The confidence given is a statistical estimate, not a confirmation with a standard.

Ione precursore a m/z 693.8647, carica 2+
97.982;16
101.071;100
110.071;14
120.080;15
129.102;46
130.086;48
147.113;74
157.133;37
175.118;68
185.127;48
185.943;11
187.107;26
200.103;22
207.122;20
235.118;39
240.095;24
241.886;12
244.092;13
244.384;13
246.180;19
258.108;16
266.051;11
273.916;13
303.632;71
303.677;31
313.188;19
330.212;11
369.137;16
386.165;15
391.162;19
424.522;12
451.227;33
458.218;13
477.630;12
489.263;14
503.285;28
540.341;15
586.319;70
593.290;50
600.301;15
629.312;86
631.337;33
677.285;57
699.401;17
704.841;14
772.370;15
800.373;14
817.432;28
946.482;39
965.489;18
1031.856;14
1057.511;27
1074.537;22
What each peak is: 147.113 is y1 | 246.180 is y2 | 503.285 is y4 | 631.337 is y5 | 817.432 is y6 | 946.482 is y7 | 1074.537 is y8 | 185.127 is b2 | 313.188 is b3 | 129.102 is y1-H2O | 130.086 is y1-NH3 | 1057.511 is y8-NH3 | 593.290 is y9-NH3(2+) | 157.133 is a2 | 386.165 is int(QQE) | 101.071 is Imm-Q
Proposed sequence: LAQQEK(cm)QEQVK (75%); or none of these (25%)
Observed mass: 1385.715 Da

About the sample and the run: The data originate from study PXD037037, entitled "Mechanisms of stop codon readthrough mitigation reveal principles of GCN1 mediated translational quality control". The study covers Caenorhabditis elegans and Homo sapiens. Enzymatic digestion was performed using trypsin. Mass spectrometer: Q Exactive HF. Fragmentation method: HCD.